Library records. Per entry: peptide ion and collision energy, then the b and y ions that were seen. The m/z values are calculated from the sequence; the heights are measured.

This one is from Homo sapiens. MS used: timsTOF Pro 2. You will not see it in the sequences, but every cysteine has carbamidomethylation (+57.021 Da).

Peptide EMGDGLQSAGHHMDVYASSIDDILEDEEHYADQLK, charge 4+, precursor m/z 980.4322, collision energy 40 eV
318.11;86 (b3)
490.16;68 (b5)
574.32;36 (y5)
603.24;69 (b6)
688.80;53 (y11^2)
733.79;75 (b14^2)
737.38;19 (y6)
783.33;100 (b15^2)
801.89;65 (y13^2)
874.44;36 (y7)
889.37;35 (b9)
900.38;34 (b17^2)
943.89;64 (b18^2)
973.45;47 (y16^2)
1016.97;41 (y17^2)
1060.49;78 (y18^2)
1083.45;90 (b11)
1132.53;23 (y9)
1158.98;47 (b22^2)
1177.54;64 (y20^2)
1215.52;47 (b23^2)
1220.51;57 (b12)
1376.60;20 (y11)

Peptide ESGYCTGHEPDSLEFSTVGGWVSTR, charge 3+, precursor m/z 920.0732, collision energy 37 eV
353.19;11 (y6^2)
363.20;30 (y3)
431.23;15 (y8^2)
437.17;15 (b4)
462.27;16 (y4)
481.76;16 (y9^2)
525.27;20 (y10^2)
597.20;17 (b5)
598.81;22 (y11^2)
617.23;13 (b11^2)
648.35;18 (y5)
660.74;14 (b12^2)
663.33;34 (y12^2)
698.24;11 (b6)
705.37;30 (y6)
717.29;15 (b13^2)
755.27;7 (b7)
762.39;100 (y7)
763.39;76 (y14^2)
781.81;18 (b14^2)
855.34;22 (b15^2)
861.46;19 (y8)
869.43;11 (y16^2)
892.33;2 (b8)
898.86;19 (b16^2)
949.38;12 (b17^2)
962.51;46 (y9)
998.92;16 (b18^2)
1002.48;18 (y18^2)
1021.37;8 (b9)
1027.43;18 (b19^2)
1030.99;6 (y19^2)
1049.54;14 (y10)
1055.94;15 (b20^2)
1148.98;12 (b21^2)
1161.53;6 (y21^2)
1196.61;16 (y11)
1198.51;17 (b22^2)
1233.45;7 (b11)
1242.03;13 (b23^2)
1271.57;8 (y23^2)
1320.48;10 (b12)
1325.65;14 (y12)
1433.56;7 (b13)
1438.73;16 (y13)
1562.61;5 (b14)

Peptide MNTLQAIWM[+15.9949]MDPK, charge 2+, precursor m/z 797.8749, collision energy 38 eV
244.17;19 (y2)
246.09;39 (b2)
347.14;100 (b3)
359.19;31 (y3)
460.22;20 (b4)
490.23;28 (y4)
588.28;13 (b5)
637.27;23 (y5)
659.32;41 (b6)
772.40;19 (b7)
823.35;4 (y6)
936.43;26 (y7)
958.48;21 (b8)
1007.47;19 (y8)
1105.52;10 (b9)
1135.53;23 (y9)
1236.56;22 (b10)
1248.61;9 (y10)
1349.66;23 (y11)

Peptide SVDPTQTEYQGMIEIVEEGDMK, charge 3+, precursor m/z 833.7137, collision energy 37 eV
302.13;56 (b3)
450.20;69 (y4)
460.72;70 (y8^2)
500.24;54 (b5)
579.24;50 (y5)
628.29;44 (b6)
708.29;41 (y6)
729.34;48 (b7)
807.36;71 (y7)
821.38;27 (y14^2)
920.44;73 (y8)
1049.48;61 (y9)
1099.50;100 (y19^2)
1149.51;26 (b10)
1157.02;63 (y20^2)
1162.57;53 (y10)
1206.53;48 (b11)
1293.61;24 (y11)
1337.57;68 (b12)
1350.63;9 (y12)

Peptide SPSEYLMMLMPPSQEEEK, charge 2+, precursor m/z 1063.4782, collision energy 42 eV
276.16;100 (y2)
564.23;66 (b5)
662.30;38 (y5)
677.31;61 (b6)
749.33;82 (y6)
808.35;79 (b7)
846.38;43 (y7)
939.40;100 (b8)
943.44;75 (y8)
1052.48;44 (b9)
1074.48;26 (y9)
1183.52;18 (b10)
1187.56;11 (y10)
1280.57;50 (b11)
1318.60;39 (y11)
1562.73;40 (y13)
1592.72;35 (b14)

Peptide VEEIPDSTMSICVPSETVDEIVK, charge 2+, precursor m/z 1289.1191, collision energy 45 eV
246.18;29 (y2)
358.16;56 (b3)
568.30;100 (b5)
770.36;29 (b7)
1116.58;57 (y10)
1202.56;23 (b11)
1461.66;43 (b13)
1575.79;26 (y14)

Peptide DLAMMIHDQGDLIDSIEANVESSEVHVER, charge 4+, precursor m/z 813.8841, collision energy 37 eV
229.12;70 (b2)
300.16;50 (b3)
428.22;31 (y7^2)
431.20;70 (b4)
540.29;50 (y4)
556.75;100 (b10^2)
562.24;30 (b5)
614.26;80 (b11^2)
639.36;94 (y5)
642.81;80 (y11^2)
670.80;50 (b12^2)
742.85;87 (y13^2)
768.40;31 (y6)
842.91;83 (y15^2)
855.43;50 (y7)
900.42;46 (y16^2)
927.41;34 (b8)
942.46;29 (y8)
956.97;57 (y17^2)
1071.51;29 (y9)
1170.57;73 (y10)
1227.51;13 (b11)
1284.62;45 (y11)
1340.60;50 (b12)
1355.66;35 (y12)
1484.70;32 (y13)
1512.71;34 (y27^2)

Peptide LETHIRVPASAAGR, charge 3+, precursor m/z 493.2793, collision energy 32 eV
303.18;41 (y3)
425.25;53 (b7^2)
461.25;82 (y5)
481.24;86 (b4)
499.30;58 (y10^2)
532.28;19 (y6)
552.81;21 (b10^2)
567.83;65 (y11^2)
618.35;62 (y12^2)
629.34;70 (y7)
682.87;100 (y13^2)
728.40;21 (y8)

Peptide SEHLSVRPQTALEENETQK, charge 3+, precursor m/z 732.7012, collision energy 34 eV
217.08;42 (b2)
354.14;100 (b3)
467.22;57 (b4)
495.74;80 (y8^2)
748.35;19 (y6)
772.39;57 (y13^2)
809.43;69 (b7)
821.92;74 (y14^2)
865.44;25 (y15^2)
877.39;19 (y7)
921.98;64 (y16^2)
990.51;53 (y17^2)
1025.50;68 (b18^2)

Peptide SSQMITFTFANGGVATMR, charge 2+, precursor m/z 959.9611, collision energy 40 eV
303.13;60 (b3)
434.17;78 (b4)
478.24;86 (y4)
547.25;56 (b5)
648.30;77 (b6)
691.36;100 (y7)
795.37;12 (b7)
805.40;88 (y8)
876.44;97 (y9)
896.42;27 (b8)
1023.50;58 (y10)
1124.55;84 (y11)
1228.57;27 (b11)
1271.62;41 (y12)
1372.67;46 (y13)

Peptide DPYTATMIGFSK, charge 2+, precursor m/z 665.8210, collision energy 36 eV
234.14;100 (y2)
376.15;83 (b3)
381.21;95 (y3)
438.23;77 (y4)
477.20;92 (b4)
548.24;52 (b5)
551.32;39 (y5)
649.28;71 (b6)
682.36;50 (y6)
783.41;74 (y7)
854.44;54 (y8)
955.49;78 (y9)
1118.56;52 (y10)
1215.61;39 (y11)

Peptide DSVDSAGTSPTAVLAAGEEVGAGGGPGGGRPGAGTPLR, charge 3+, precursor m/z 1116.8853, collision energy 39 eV
417.16;32 (b4)
543.32;7 (y5)
575.23;52 (b6)
632.25;49 (b7)
746.39;50 (y18^2)
820.33;15 (b9)
989.00;28 (y23^2)
1089.47;100 (b12)
1265.16;7 (y29^2)
1308.68;45 (y30^2)
1387.71;33 (y32^2)
1423.23;48 (y33^2)

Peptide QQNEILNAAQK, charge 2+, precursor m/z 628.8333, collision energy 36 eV
346.21;61 (y3)
531.29;51 (y5)
613.29;100 (b5)
644.37;55 (y6)
757.46;55 (y7)